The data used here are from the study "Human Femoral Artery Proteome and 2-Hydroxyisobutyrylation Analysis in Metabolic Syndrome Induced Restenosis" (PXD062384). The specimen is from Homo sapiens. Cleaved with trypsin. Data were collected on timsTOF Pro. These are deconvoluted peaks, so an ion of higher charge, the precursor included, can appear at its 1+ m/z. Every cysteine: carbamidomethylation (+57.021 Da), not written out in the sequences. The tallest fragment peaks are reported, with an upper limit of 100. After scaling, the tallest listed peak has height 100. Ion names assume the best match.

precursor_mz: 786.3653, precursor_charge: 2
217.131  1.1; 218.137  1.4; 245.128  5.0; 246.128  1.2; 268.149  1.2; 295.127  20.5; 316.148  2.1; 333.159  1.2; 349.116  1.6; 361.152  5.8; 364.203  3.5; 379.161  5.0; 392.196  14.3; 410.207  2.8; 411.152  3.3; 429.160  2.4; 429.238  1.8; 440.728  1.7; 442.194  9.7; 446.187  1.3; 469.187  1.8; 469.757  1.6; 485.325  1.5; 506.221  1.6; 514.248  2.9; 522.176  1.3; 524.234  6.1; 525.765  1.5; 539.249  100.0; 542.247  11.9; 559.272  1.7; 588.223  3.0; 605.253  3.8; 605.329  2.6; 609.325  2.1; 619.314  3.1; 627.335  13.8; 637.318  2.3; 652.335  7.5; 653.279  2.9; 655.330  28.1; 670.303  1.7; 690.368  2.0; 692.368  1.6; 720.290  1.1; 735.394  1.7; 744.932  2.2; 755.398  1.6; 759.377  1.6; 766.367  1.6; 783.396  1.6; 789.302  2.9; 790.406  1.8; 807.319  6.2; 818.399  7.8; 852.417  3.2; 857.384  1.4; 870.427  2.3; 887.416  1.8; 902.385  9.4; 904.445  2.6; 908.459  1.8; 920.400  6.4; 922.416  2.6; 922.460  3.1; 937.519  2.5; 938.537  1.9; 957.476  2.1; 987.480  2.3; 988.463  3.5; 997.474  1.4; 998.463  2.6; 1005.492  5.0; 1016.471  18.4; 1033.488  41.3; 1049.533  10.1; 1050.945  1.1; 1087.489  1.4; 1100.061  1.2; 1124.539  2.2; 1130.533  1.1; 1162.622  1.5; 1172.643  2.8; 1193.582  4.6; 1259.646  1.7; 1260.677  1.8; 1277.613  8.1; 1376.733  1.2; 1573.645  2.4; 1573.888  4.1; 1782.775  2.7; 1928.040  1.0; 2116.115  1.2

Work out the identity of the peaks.
* 295.127 = y2 +FE
* 442.194 = y3 +F
* 539.249 = y4 +P
* 652.335 = y5 +I
* 1193.582 = y10
* 379.161 = b3 +YSQ
* 605.253 = b5 +PE
* 720.290 = b6 +D
* 807.319 = b7 +S
* 920.400 = b8 +L
* 1033.488 = b9 +I
* 1130.533 = b10 +P
* 1277.613 = b11 +F
* 361.152 = b3-H2O
* 588.223 = b5-NH3
* 789.302 = b7-H2O
* 902.385 = b8-H2O
* 1016.471 = b9-NH3
* 1005.492 = a9
* 245.128 = internal-PF
* 316.148 = internal-DSL
* 392.196 = internal-PFF
* 429.160 = internal-PEDS
* 542.247 = internal-PEDSL
* 655.330 = internal-PEDSLI

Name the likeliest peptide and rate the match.
1. YSQPEDSLIPFFE, almost certain, 99%

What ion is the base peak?
The identity of the m/z 539.249 peak is y4: the last 4 residues (PFFE), charge 1+.

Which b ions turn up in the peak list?
b3, b5, b6, b7, b8, b9, b10 and b11.